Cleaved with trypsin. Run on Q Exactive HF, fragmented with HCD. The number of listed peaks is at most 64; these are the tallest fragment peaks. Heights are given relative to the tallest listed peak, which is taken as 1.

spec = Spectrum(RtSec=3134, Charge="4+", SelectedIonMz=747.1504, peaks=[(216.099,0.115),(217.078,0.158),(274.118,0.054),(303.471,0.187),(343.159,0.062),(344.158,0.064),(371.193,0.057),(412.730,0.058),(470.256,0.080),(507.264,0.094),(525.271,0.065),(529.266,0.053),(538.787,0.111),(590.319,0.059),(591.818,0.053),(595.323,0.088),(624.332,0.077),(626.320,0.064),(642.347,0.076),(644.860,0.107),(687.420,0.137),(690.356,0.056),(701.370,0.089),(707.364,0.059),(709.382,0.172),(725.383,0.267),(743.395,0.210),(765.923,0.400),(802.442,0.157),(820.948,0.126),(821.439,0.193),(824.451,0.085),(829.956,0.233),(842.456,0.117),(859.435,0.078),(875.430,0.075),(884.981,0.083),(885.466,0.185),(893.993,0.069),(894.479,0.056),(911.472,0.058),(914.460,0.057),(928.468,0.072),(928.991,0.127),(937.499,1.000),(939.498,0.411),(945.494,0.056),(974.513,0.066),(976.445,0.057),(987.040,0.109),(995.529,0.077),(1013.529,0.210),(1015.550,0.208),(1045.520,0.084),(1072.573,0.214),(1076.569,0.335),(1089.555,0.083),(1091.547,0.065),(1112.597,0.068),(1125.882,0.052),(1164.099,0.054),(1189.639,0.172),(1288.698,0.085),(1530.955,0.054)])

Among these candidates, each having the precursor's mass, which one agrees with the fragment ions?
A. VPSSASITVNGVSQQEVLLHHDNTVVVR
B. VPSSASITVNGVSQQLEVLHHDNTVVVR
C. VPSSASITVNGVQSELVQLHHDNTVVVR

Answer: B, VPSSASITVNGVSQQLEVLHHDNTVVVR. Ion types: b and y; matched: 22 for A, 25 for B and 20 for C.

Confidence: 95%
Ion assignments:
216.099 int. SQ
343.159 int. PSSA
344.158 int. SQQ
371.193 b(4)
470.256 y(8)²⁺
529.266 b(6)
538.787 y(9)²⁺
595.323 y(10)²⁺
624.332 b(7)-H2O
642.347 b(7)
644.860 y(11)²⁺
687.420 y(6)
709.382 y(12)²⁺
725.383 b(8)-H2O
743.395 b(8)
765.923 y(13)²⁺
802.442 y(7)
820.948 y(14)-H2O²⁺
821.439 y(14)-NH3²⁺
824.451 b(9)-H2O
829.956 y(14)²⁺
842.456 b(9)
884.981 y(15)-H2O²⁺
885.466 y(15)-NH3²⁺
893.993 y(15)²⁺
928.991 y(16)-NH3²⁺
937.499 y(16)²⁺
939.498 y(8)
987.040 y(17)²⁺
995.529 b(11)-H2O
1013.529 b(11)
1015.550 y(18)²⁺
1072.573 y(19)²⁺
1076.569 y(9)
1112.597 b(12)
1164.099 y(21)-NH3²⁺
1189.639 y(10)
1288.698 y(11)